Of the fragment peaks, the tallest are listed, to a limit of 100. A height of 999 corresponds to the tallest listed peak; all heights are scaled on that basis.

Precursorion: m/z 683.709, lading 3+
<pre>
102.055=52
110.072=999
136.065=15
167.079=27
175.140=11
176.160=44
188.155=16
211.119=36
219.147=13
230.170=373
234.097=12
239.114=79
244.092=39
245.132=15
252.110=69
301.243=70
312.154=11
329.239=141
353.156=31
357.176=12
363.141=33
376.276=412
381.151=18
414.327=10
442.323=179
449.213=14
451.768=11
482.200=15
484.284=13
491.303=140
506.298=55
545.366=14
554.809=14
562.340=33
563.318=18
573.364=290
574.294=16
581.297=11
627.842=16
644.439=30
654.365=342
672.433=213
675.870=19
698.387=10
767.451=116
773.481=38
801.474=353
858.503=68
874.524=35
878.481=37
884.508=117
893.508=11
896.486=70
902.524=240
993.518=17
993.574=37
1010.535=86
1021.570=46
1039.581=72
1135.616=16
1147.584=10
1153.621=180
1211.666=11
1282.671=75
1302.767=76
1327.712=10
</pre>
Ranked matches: {"[TMT6plex]-VLMVETHNEIYDK[TMT6plex]": 0.99}
PTMs: a TMT 6/10/11-plex tag on the N-terminus and a TMT 6/10/11-plex tag on K13
Intensity explained: 90%
Backbone bonds with an ion: 12 of 12
Organism: Homo sapiens
Precursor neutral mass: 2048.105 Da
Order taken from the database: none
Peak identities: 376.276 [y1]; 491.303 [y2]; 654.365 [y3]; 767.451 [y4]; 896.486 [y5]; 1010.535 [y6]; 1147.584 [y7]; 574.294 [y7++]; 329.239 [b1]; 442.323 [b2]; 573.364 [b3]; 672.433 [b4]; 801.474 [b5]; 902.524 [b6]; 1039.581 [b7]; 1153.621 [b8]; 1282.671 [b9]; 698.387 [b10++]; 878.481 [y5-H2O]; 993.518 [y6-NH3]; 884.508 [b6-H2O]; 1021.570 [b7-H2O]; 1135.616 [b8-H2O]; 301.243 [a1]; 414.327 [a2]; 545.366 [a3]; 644.439 [a4]; 773.481 [a5]; 874.524 [a6]; 211.119 [int TH-CO]; 239.114 [int TH]; 244.092 [int NE]; 245.132 [int LM]; 252.110 [int HN]; 353.156 [int THN]; 357.176 [int NEI]; 363.141 [int HNE-H2O]; 381.151 [int HNE]; 482.200 [int ETHN]; 102.055 [immonium E]; 110.072 [immonium H]; 230.170 [whole tag]

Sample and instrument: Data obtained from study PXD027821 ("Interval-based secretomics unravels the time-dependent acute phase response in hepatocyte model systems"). The biological source of the sample is Homo sapiens. Sample details: material: secretome (cell culture supernatant). Peptides were produced with trypsin as the protease. The instrument used was Q Exactive.